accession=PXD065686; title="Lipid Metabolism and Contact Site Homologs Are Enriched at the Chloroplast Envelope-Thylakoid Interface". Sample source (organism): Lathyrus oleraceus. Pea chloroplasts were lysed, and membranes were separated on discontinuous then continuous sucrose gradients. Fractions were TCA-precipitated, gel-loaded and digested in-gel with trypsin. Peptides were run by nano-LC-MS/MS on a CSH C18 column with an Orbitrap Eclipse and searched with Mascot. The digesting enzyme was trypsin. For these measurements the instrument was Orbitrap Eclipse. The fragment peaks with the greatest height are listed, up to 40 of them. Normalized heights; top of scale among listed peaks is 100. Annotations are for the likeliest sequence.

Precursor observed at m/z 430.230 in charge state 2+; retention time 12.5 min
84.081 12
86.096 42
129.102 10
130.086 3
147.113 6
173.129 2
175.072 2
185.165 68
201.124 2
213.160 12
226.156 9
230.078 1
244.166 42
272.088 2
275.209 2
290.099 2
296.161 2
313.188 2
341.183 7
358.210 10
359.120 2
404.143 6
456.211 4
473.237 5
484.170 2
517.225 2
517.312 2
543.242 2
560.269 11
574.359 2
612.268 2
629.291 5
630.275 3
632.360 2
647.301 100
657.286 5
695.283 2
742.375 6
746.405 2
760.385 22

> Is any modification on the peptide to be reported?
No modification to report.

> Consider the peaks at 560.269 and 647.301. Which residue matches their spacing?
A residue mass of 87.032, that of serine (S), matches the observed gap of 87.032.

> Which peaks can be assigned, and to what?
147.113 is y1 +K | 244.166 is y2 +P | 358.210 is y3 +N | 473.237 is y4 +D | 560.269 is y5 +S | 647.301 is y6 +S | 760.385 is y7 +L | 213.160 is b2 +VL | 129.102 is y1-H2O | 130.086 is y1-NH3 | 226.156 is y2-H2O | 341.183 is y3-NH3 | 456.211 is y4-NH3 | 543.242 is y5-NH3 | 629.291 is y6-H2O | 630.275 is y6-NH3 | 742.375 is y7-H2O | 185.165 is a2 | 173.129 is int LS-CO | 175.072 is int SS | 201.124 is int LS | 230.078 is int DN | 272.088 is int SSD-H2O | 290.099 is int SSD | 404.143 is int SSDN | 84.081 is imm K-NH3 | 86.096 is imm L/I

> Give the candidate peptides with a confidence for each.
VLSSDNPK, near certain, 99%

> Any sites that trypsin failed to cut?
No site was missed.

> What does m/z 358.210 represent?
For m/z 358.210, the assignment is y3: the last 3 residues (NPK), charge 1+.

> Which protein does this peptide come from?
RuBisCO large subunit-binding protein subunit beta, chloroplastic (P08927, Pisum sativum), residues 519 to 526.

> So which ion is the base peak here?
Assignment for m/z 647.301: y6, i.e. the last 6 residues (SSDNPK), charge 1+.